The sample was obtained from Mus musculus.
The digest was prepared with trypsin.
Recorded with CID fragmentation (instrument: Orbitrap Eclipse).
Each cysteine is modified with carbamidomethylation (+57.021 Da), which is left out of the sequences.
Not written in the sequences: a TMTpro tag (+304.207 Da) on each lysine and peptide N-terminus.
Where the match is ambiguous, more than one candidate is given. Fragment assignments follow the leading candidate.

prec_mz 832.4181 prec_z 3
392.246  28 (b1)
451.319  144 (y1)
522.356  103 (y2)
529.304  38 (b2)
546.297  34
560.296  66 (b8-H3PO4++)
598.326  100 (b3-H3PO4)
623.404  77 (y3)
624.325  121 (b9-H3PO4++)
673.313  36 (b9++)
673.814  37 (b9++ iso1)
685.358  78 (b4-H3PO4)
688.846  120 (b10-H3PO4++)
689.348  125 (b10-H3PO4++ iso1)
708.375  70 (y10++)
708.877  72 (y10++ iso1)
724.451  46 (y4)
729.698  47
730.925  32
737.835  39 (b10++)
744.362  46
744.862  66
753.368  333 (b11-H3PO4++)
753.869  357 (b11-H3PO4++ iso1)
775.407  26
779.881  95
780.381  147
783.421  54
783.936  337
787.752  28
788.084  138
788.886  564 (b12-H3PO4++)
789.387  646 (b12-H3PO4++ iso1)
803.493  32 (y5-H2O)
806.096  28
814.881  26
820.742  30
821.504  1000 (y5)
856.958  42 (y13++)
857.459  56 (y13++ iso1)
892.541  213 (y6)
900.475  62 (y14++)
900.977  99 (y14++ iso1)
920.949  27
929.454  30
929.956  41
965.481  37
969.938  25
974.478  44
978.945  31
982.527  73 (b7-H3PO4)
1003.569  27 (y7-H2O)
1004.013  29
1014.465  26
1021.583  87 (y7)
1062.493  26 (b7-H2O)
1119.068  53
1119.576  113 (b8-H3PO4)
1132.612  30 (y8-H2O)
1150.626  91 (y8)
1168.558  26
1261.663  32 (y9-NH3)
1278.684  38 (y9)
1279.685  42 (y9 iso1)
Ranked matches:
#1 SHS(ph)SPSLHQEEAPTTAK (fair)
#2 SHSS(ph)PSLHQEEAPTTAK (speculative)
Species: Mus musculus